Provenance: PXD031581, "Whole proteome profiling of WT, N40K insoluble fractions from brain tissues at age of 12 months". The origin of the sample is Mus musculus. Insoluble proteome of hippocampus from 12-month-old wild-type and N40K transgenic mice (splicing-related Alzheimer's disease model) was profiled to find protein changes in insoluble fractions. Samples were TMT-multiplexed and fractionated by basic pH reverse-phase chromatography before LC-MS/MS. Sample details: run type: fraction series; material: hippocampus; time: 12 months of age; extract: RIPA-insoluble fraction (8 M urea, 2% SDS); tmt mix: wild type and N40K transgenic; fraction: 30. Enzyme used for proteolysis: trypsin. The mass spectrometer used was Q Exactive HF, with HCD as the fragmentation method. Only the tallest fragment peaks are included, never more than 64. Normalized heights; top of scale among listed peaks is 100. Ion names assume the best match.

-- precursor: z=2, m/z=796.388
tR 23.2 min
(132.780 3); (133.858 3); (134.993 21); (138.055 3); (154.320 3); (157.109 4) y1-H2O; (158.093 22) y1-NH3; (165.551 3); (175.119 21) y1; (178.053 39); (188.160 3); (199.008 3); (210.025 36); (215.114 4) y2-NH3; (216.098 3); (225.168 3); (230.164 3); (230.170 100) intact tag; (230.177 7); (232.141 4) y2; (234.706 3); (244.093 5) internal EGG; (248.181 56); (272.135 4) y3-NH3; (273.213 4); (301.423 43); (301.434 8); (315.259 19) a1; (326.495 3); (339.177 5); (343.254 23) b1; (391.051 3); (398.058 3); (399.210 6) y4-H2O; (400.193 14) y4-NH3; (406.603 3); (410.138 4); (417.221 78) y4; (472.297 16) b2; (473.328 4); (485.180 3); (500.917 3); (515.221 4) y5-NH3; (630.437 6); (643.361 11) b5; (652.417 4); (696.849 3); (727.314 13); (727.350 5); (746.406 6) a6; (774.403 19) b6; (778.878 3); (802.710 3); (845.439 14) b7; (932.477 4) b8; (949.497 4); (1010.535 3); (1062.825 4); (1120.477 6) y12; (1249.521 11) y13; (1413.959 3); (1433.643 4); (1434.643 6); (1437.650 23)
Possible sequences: {"(tmt)-LEGGGMASQDQGGR": 0.99}
Modified residues: a TMT 6/10/11-plex tag on the N-terminus; Chemical formula: C60[13C]4H107N20[15N]O24S; Backbone bonds with an ion: 9 of 13; Organism: Mus musculus; Measured neutral mass: 1590.761 Da